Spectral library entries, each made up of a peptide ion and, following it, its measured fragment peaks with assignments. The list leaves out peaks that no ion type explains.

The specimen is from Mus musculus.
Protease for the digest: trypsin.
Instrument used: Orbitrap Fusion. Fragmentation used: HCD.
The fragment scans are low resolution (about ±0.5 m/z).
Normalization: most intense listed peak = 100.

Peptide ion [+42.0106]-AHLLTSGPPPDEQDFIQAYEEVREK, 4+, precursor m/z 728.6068
(129.1,16) (y1-18)
(136.1,14) (immonium Y)
(251.0,16) (b2)
(364.2,21) (b3)
(459.0,10) (b9(2+))
(477.3,15) (b4)
(560.3,7) (b5-18)
(578.3,8) (b5)
(660.4,8) (y5)
(698.5,19) (y17(3+))
(704.4,42) (b7-18)
(705.4,19) (b7-18 M+1)
(722.4,33) (b7)
(730.9,17) (y18(3+))
(952.5,13) (y7)
(998.7,53) (y16(2+))
(1023.5,14) (y8)
(1024.5,8) (y8 M+1)
(1047.2,100) (y17(2+))
(1151.6,7) (y9)
Confidence in the match: confident

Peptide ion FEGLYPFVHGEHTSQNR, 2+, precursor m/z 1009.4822
(136.1,12) (immonium Y)
(175.1,17) (y1)
(277.1,10) (b2)
(334.2,34) (b3)
(419.2,23) (a4)
(447.3,20) (b4)
(504.2,9) (y4)
(533.3,9) (y9(2+))
(582.4,26) (a5)
(705.0,100) (y12(2+))
(742.4,21) (y6)
(786.6,39) (y13(2+))
(871.7,41) (y15(2+))
(928.5,53) (y8)
(1000.8,94) (precursor-18(2+))
(1065.5,59) (y9)
(1164.5,14) (y10)
(1311.7,9) (y11)
(1391.6,7) (y12-17)
(1408.7,64) (y12)
(1409.7,27) (y12 M+1)
Confidence in the match: confident

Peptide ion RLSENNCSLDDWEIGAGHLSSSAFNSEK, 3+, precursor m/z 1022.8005
(129.1,29) (y1-18 or a1)
(147.1,28) (y1)
(159.1,58) (immonium W)
(276.2,15) (y2)
(363.2,31) (y3)
(477.3,21) (y4)
(603.8,66) (y11(2+))
(632.5,49) (y12(2+))
(696.5,49) (y14(2+))
(717.5,26) (b12(2+))
(753.1,56) (y15(2+))
(817.5,45) (y16(2+) or b7)
(838.6,19) (b14(2+))
(869.4,23) (y8)
(910.7,53) (y17(2+))
(956.5,100) (y9)
(957.4,48) (y9 M+1)
(968.1,40) (y18(2+))
(999.7,84) (b18(2+))
(1056.3,73) (b19(2+))
(1069.5,50) (y10)
(1099.7,33) (b20(2+))
(1132.6,35) (b10)
(1133.6,23) (b10 M+1)
(1247.5,90) (b11)
(1248.5,50) (b11 M+1)
(1352.8,29) (b25(2+))
(1391.7,44) (y14)
(1392.7,26) (y14 M+1)
(1396.5,28) (b26(2+))
(1433.6,17) (b12)
Confidence in the match: confident

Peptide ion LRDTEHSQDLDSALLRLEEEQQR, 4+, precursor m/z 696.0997
(157.1,7) (y1-18)
(175.1,8) (y1)
(216.1,4) (y3(2+))
(253.2,3) (b2-17)
(376.7,18) (b6(2+))
(420.3,21) (b7(2+))
(431.2,6) (y3)
(484.3,100) (b8(2+))
(542.1,43) (b9(2+) or y4-18)
(615.4,20) (b5)
(655.8,14) (b11(2+))
(736.4,20) (y12(2+))
(752.4,13) (b6)
(794.1,39) (y13(2+))
(800.3,9) (y6-18)
(850.7,33) (y14(2+))
(908.2,48) (y15(2+))
(972.2,20) (y16(2+))
(1015.8,27) (y17(2+))
Confidence in the match: confident